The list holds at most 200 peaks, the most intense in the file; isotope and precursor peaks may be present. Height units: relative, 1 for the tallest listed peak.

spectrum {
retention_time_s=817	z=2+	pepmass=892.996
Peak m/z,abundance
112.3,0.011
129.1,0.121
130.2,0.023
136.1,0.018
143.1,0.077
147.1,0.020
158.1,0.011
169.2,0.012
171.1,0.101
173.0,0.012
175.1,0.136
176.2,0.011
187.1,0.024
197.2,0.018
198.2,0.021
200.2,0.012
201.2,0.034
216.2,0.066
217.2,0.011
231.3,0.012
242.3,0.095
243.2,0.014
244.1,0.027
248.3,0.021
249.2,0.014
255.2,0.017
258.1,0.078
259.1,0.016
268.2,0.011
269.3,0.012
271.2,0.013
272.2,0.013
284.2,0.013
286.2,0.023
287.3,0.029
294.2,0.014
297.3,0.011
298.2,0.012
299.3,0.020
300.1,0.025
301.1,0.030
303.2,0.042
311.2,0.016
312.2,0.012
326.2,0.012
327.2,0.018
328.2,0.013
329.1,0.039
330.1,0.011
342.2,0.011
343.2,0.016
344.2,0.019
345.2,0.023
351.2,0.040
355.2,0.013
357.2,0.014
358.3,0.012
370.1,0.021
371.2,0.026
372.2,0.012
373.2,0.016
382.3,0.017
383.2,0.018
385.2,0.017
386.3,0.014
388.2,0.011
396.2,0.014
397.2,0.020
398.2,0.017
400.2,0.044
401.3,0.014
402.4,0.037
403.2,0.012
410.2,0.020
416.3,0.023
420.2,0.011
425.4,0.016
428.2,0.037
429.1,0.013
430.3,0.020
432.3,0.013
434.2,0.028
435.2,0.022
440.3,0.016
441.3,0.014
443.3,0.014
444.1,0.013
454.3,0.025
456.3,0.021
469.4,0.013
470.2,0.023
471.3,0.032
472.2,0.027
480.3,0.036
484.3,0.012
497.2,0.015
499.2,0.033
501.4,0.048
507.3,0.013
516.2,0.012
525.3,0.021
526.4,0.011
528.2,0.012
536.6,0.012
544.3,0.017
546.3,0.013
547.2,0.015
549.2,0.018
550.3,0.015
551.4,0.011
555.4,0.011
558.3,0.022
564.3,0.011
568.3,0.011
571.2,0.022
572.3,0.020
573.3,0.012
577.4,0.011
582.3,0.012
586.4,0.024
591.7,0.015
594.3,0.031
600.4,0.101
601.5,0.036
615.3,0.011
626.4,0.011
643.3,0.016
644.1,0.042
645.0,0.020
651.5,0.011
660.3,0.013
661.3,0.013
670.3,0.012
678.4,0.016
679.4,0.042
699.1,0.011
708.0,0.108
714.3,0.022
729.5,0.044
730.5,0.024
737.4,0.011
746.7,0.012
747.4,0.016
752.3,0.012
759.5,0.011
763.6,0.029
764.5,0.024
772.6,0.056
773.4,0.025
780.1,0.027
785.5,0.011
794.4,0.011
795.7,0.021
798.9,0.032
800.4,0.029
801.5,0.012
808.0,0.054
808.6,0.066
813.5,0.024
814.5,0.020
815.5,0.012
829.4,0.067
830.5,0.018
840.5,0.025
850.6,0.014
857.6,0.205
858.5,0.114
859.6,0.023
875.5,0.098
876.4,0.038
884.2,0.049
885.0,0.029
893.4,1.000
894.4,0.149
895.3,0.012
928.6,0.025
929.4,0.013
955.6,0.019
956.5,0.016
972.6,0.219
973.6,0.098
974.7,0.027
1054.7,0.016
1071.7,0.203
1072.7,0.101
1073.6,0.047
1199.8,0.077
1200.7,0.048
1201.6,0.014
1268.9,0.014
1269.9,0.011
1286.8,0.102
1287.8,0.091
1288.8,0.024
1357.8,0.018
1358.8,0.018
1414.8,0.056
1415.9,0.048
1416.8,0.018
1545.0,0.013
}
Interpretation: AVAEGASKVDGAEVVVKR - 99%
Modified residues: none; Elemental formula: C76H133N23O26; Theoretical neutral mass: 1783.9792 Da; Share of listed intensity explained: 43%; Bond coverage: 16 of 17
Interpreted peaks: y_9 (972.6) | y_8 (857.6) | y_10 (1071.7) | y_1 (175.1) | y_8 isotope (858.5) | y_14^2+ (708.0) | y_12 (1286.8) | y_5 (600.4) | y_10 isotope (1072.7) | b_2 (171.1) | y_9 isotope (973.6) | b_3 (242.3) | y_12 isotope (1287.8) | y_11 (1199.8) | a_2 (143.1) | y_15^2+ (772.6) | y_14 (1414.8) | y_16^2+ (808.0) | p-H2O^2+ (884.2) | y_11 isotope (1200.7) | y_4 (501.4) | y_14 isotope (1415.9) | y_6 (729.5) | a_5 (400.2) | y_12^2+ (644.1) | y_2 (303.2) | y_13^2+ (679.4) | b_5 (428.2) | y_3 (402.4) | y_5 isotope (601.5) | b_6 (499.2) | a_6 (471.3) | y_7 (800.4) | b_4 (371.2) | b_10 (928.6) | y_8-NH3 (840.5) | y_6 isotope (730.5) | b_7 (586.4) | b_9 (813.5) | y_2-NH3 (286.2) | b_8 (714.3) | a_7 (558.3) | b_5-H2O (410.2) | y_9-NH3 (955.6) | y_13 isotope (1358.8) | y_13 (1357.8) | y_10-NH3 (1054.7) | a_4 (343.2) | y_12-H2O (1268.9) | b_5 isotope (429.1) | b_10 isotope (929.4) | y_3 isotope (403.2) | y_7 isotope (801.5) | b_7-H2O (568.3) | y_1-NH3 (158.1) | a_9 (785.5) | y_12-H2O isotope (1269.9)

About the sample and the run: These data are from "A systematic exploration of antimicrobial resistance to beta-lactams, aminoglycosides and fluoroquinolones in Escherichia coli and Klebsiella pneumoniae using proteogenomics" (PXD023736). Organism: Escherichia coli. Clinical Escherichia coli and Klebsiella pneumoniae isolates were profiled by whole genome sequencing, broth microdilution susceptibility testing and shotgun proteomics to see which antimicrobial resistance proteins can be detected by LC-MS/MS and explain resistance to beta-lactams, aminoglycosides and fluoroquinolones. Protein abundances, including porins, were compared between resistant and susceptible isolates. Experimental condition: material: cell pellet; medium: Mueller-Hinton II broth; time: overnight culture. Protein cleavage by trypsin. Precursors were fragmented using HCD; instrument: Orbitrap Fusion Lumos. Expect fragment mass errors of up to 0.5 m/z.